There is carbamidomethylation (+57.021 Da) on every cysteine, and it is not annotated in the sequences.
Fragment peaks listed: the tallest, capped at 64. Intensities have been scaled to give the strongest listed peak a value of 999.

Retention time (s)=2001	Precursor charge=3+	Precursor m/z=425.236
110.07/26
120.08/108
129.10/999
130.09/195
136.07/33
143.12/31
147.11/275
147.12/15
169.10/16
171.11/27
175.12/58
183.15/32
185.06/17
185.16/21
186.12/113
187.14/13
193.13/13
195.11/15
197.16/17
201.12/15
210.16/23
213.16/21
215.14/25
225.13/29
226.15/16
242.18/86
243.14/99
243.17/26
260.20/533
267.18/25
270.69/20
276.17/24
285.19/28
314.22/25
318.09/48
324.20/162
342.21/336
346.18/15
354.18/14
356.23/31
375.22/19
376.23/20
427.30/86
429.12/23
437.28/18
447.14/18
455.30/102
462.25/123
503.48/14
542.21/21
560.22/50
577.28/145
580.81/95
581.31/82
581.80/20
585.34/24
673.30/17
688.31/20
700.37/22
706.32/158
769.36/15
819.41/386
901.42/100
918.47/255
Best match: VQKVLEDSDLK (firm, 99%)
Chemical formula: C55H96N14O20
Calculated monoisotopic mass: 1272.6925 Da
Explained intensity: 65%
Bonds covered: 8 of 10
Taxon: Homo sapiens
Stretches of unproven order: V1-K3
Peak labels: y(1)-H2O = 129.10; y(1)-NH3 = 130.09; y(1) = 147.11; internal-VL-CO = 185.16; internal-VL = 213.16; y(2)-H2O = 242.18; y(2)-NH3 = 243.17; y(2) = 260.20; internal-DSD = 318.09; b(3) = 356.23; y(3) = 375.22; a(4) = 427.30; b(4)-H2O = 437.28; internal-EDSD = 447.14; b(4) = 455.30; y(4) = 462.25; y(5) = 577.28; y(6)-H2O = 688.31; y(6) = 706.32; y(7) = 819.41; y(8) = 918.47

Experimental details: Taxonomy: Homo sapiens. For these spectra the fragmentation method was HCD.